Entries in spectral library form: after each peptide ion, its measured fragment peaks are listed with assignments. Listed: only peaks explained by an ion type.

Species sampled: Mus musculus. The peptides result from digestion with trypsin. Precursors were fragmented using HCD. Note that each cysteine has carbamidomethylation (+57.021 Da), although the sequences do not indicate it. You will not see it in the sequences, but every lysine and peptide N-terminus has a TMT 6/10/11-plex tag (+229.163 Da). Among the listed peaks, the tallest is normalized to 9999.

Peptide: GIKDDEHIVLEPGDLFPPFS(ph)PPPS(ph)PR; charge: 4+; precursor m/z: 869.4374
* 102.055=1317 imm. E
* 110.072=1972 imm. H
* 120.081=6010 imm. F
* 155.081=738 int(PG)
* 175.119=1424 y1
* 230.170=2715 tag ion
* 270.108=4792 int(PGD)
* 272.171=5556 y2
* 383.192=1007 int(PGDL)
* 418.568=1739 b7+++
* 436.784=646 b4++
* 438.245=856 y4-H3PO4
* 456.263=1360 b8+++
* 489.285=1578 b9+++
* 494.297=2217 b5++
* 509.180=970 int(PPFS(ph))
* 526.979=657 b10+++
* 535.299=767 y5-H3PO4
* 558.819=2519 b6++
* 570.766=5351 y10-H3PO4++
* 619.752=1091 y10++
* 627.348=9999 b7++
* 632.351=4621 y6-H3PO4
* 683.890=6113 b8++
* 730.329=1418 y6
* 733.424=7138 b9++
* 789.966=3169 b10++
* 854.488=4533 b11++
* 872.558=715 b4
* 987.587=978 b5
* 989.038=1454 b14++
* 1140.520=1228 y10-H3PO4
* 1253.685=812 b7
P(correct): 99%

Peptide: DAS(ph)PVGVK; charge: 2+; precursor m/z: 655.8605
* 230.170=2903 tag ion
* 345.197=1626 b1
* 376.275=2062 y1
* 388.240=473 a2
* 416.234=704 b2
* 475.346=417 y2
* 485.255=3506 b3-H3PO4
* 532.365=1505 y3
* 582.309=251 b4-H3PO4
* 606.871=9999 parent-H3PO4++
* 631.432=238 y4
* 646.852=122 parent-H2O++
* 681.375=363 b5-H3PO4
* 728.486=2820 y5
* 738.397=348 b6-H3PO4
* 797.506=314 y6-H3PO4
* 837.461=303 b7-H3PO4
* 868.541=563 y7-H3PO4
P(correct): 99%

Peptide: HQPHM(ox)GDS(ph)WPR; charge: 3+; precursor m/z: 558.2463
* 101.071=1471 imm. Q
* 110.072=9999 imm. H
* 112.087=1230 imm. R-NH3
* 158.092=936 y1-NH3
* 175.119=4079 y1
* 230.170=6616 tag ion
* 248.148=1822 b2++
* 255.145=1954 y2-NH3
* 272.171=2146 y2
* 339.233=1196 a1
* 365.202=1399 b4++
* 367.229=4482 b1
* 458.250=698 y3
* 467.292=780 a2
* 495.286=6039 b2
* 527.274=895 y4-H3PO4
* 699.320=1647 y6-H3PO4
P(correct): 99%